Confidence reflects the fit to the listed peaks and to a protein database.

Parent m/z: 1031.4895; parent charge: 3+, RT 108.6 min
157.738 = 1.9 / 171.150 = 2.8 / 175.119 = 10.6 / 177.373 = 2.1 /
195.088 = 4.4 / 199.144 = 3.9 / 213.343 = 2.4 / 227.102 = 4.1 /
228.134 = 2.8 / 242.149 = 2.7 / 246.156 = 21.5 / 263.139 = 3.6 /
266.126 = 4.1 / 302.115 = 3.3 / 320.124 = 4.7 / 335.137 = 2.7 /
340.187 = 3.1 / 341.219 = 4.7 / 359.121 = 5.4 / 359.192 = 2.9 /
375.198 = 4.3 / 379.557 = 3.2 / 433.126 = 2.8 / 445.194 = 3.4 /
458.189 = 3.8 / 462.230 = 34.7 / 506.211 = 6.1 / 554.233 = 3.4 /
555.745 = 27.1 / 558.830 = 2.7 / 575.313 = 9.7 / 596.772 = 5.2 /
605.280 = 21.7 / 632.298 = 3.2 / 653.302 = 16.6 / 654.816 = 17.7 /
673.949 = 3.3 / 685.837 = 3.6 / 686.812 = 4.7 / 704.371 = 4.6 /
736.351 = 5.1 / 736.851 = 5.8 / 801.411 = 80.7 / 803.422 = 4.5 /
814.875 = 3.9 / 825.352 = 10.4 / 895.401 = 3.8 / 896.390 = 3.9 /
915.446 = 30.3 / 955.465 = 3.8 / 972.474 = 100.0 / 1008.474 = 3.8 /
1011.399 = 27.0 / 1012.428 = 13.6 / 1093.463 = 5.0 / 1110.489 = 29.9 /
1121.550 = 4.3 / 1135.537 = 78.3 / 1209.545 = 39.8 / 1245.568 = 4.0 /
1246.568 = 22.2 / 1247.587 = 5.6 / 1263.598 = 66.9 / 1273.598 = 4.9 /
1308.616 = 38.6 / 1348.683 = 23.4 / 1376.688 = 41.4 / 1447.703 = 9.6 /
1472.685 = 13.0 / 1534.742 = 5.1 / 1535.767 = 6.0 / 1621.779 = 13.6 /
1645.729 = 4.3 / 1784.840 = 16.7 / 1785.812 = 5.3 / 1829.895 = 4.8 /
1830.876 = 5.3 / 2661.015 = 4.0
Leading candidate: GHASSNVGDADVVVYSSAIQYGNPEISEAR
Est. probability: 99%
Formula: C131H202N38O49
Calculated mass: 3091.4483 Da
Protein match: UDP-N-acetylmuramate--L-alanine ligase (murC, P61676)
Taxon: Bdellovibrio bacteriovorus
Neutral mass: 3091.447 Da
Peak labels: 171.150 -> int VV-CO, 175.119 -> y1, 195.088 -> b2, 199.144 -> int VV, 227.102 -> int PE, 242.149 -> int IQ, 246.156 -> y2, 263.139 -> int VY, 266.126 -> b3, 335.137 -> int YGN, 340.187 -> int PEI, 359.121 -> int GDAD, 359.192 -> int SSAI, 375.198 -> y3, 462.230 -> y4, 506.211 -> b11++, 554.233 -> b6, 555.745 -> b12++, 575.313 -> y5, 596.772 -> b13-NH3++, 605.280 -> b13++, 632.298 -> y11++, 653.302 -> b7, 654.816 -> b14++, 704.371 -> y6, 736.351 -> b15++, 736.851 -> b15++ isotope, 801.411 -> y7, 814.875 -> b17-NH3++, 825.352 -> b9, 896.390 -> b10, 915.446 -> y8, 955.465 -> y9-NH3, 972.474 -> y9, 1011.399 -> b11, 1093.463 -> b12-NH3, 1110.489 -> b12, 1135.537 -> y10, 1209.545 -> b13, 1245.568 -> y11-H2O, 1246.568 -> y11-NH3, 1263.598 -> y11, 1308.616 -> b14, 1376.688 -> y12, 1447.703 -> y13, 1534.742 -> y14, 1621.779 -> y15, 1645.729 -> b17, 1784.840 -> y16, 1829.895 -> b19

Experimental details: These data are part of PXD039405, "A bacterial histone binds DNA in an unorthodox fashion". Experimental condition: organism: Bdellovibrio bacteriovorus; material: cells; extract: whole cell extract; method: Q Exactive, HCD, 120 min gradient. The digest was prepared with trypsin. Method used for fragmentation: HCD.